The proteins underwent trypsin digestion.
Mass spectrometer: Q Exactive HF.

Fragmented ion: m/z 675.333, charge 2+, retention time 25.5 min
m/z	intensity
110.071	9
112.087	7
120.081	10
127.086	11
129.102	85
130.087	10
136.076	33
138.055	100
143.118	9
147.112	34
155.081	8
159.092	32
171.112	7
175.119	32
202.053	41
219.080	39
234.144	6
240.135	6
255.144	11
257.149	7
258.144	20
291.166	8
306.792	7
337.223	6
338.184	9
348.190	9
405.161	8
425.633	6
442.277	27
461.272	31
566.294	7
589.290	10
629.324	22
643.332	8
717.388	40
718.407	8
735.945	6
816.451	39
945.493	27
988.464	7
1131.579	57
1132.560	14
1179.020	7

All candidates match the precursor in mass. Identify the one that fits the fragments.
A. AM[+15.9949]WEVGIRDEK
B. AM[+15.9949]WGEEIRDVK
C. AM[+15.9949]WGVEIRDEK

Answer A: AM[+15.9949]WEVGIRDEK. Looking at matched b and y ions, we get 8 for A, 6 for B and 6 for C.

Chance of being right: 99%
Matched peaks: 112.087 is Imm-R-NH3 | 129.102 is y(1)-H2O | 130.087 is y(1)-NH3 | 147.112 is y(1) | 155.081 is b(2)-CH4SO | 159.092 is Imm-W | 219.080 is b(2) | 258.144 is y(2)-H2O | 405.161 is b(3) | 566.294 is y(9)^2 | 643.332 is y(5)-NH3 | 717.388 is y(6) | 816.451 is y(7) | 945.493 is y(8) | 1131.579 is y(9)